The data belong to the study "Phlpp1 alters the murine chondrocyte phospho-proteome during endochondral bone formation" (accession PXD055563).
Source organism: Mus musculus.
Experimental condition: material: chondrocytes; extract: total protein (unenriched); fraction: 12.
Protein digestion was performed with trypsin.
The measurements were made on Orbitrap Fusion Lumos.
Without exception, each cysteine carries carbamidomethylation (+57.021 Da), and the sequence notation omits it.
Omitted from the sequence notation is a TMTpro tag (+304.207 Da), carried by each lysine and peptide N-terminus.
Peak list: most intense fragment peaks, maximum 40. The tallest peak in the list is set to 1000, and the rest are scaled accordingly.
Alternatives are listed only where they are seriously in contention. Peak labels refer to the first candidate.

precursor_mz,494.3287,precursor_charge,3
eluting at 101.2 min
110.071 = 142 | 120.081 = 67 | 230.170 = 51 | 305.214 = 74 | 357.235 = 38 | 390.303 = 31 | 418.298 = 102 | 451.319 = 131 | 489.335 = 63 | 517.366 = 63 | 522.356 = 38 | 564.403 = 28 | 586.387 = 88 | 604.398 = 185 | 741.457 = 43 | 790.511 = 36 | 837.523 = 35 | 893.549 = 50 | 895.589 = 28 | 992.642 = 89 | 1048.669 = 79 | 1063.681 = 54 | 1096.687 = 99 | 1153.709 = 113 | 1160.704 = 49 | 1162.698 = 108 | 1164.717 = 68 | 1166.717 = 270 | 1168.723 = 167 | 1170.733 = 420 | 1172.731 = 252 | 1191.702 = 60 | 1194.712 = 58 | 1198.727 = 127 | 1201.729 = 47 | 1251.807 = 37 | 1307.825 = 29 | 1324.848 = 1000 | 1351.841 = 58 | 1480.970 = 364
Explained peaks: y(1) +K (451.32) | y(2) +A (522.36) | y(5) +LFL (895.59) | y(6) +P (992.64) | y(7) +A (1063.68) | b(1) +I (418.30) | b(2) +A (489.34) | b(3) +P (586.39) | a(1) (390.30) | parent (1480.97) | F immonium (120.08) | tag ion (305.21)
Proposed sequence: IAPLFLAK
Match probability: 0.90
Calculated mass: 1479.9674 Da
Mass error: -2.1 ppm
Share of listed intensity explained: 23%
From protein: ATPase family AAA domain-containing protein 5 (Atad5, Q4QY64)
Protein positions: 778-785
Taxon: Mus musculus
Residues whose order the peaks leave open: L4-L6